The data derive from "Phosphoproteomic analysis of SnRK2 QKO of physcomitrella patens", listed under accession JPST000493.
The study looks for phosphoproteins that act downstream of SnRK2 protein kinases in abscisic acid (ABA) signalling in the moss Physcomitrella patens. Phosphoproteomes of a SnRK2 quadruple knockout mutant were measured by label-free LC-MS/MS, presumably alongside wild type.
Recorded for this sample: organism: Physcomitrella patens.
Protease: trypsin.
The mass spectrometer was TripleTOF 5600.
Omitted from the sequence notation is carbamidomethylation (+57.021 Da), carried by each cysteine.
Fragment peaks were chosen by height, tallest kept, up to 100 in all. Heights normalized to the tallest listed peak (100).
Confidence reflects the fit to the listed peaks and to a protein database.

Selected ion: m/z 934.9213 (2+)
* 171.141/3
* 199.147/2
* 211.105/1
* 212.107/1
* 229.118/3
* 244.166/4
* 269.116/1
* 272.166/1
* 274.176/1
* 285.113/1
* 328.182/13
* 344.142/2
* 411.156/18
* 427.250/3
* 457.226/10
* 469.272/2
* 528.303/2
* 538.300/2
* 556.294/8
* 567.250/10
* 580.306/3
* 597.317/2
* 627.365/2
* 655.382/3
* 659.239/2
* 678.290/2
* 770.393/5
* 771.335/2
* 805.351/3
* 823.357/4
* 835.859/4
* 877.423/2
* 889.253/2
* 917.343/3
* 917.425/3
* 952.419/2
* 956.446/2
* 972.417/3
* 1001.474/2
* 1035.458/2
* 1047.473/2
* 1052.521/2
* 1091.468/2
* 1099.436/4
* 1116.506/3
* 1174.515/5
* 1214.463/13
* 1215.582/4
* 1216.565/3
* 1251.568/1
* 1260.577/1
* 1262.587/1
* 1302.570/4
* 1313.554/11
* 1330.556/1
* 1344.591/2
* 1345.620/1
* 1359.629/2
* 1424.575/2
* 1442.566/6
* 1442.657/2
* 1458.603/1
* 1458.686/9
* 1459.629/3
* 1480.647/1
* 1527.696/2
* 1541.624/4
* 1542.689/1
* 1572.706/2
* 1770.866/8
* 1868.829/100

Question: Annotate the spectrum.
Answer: 244.166 = y2 +PK, 411.156 = y3 +S[Phospho], 567.250 = y5 +GV, 823.357 = y7 +QQ, 952.419 = y8 +E, 1099.436 = y9 +M[Oxidation], 1214.463 = y10 +D, 1313.554 = y11 +V, 1442.566 = y12 +E, 1541.624 = y13 +V, 771.335 = y13²⁺, 835.859 = y14²⁺ +E, 199.147 = b2 +VV, 328.182 = b3 +E, 427.250 = b4 +V, 556.294 = b5 +E, 770.393 = b7 +VD, 917.425 = b8 +M[Oxidation], 1174.515 = b10 +EQ, 1302.570 = b11 +Q, 1359.629 = b12 +G, 1458.686 = b13 +V, 469.272 = y5-H3PO4, 678.290 = y6-NH3, 805.351 = y7-H2O, 1001.474 = y9-H3PO4, 1116.506 = y10-H3PO4, 1215.582 = y11-H3PO4, 1344.591 = y12-H3PO4, 1424.575 = y12-H2O, 1572.706 = y14-H3PO4, 1527.696 = b14-H3PO4, 528.303 = a5, 1868.829 = p, 211.105 = int. VE-H2O, 229.118 = int. VE, 344.142 = int. EVD, 457.226 = int. VEVE

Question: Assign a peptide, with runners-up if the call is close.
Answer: VVEVEVDM[Oxidation]EQQGVS[Phospho]PK
Match probability: 99%
Also possible: none in contention

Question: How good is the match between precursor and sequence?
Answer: The calculated m/z comes out at 934.9210, for an error of +0.3 ppm.

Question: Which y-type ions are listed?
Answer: y2, y3, y5, y7, y8, y9, y10, y11, y12, y13 and y14.

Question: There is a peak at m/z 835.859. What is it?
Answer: m/z 835.859 is due to y14²⁺, that is, the last 14 residues (EVEVDMEQQGVSPK), charge 2+.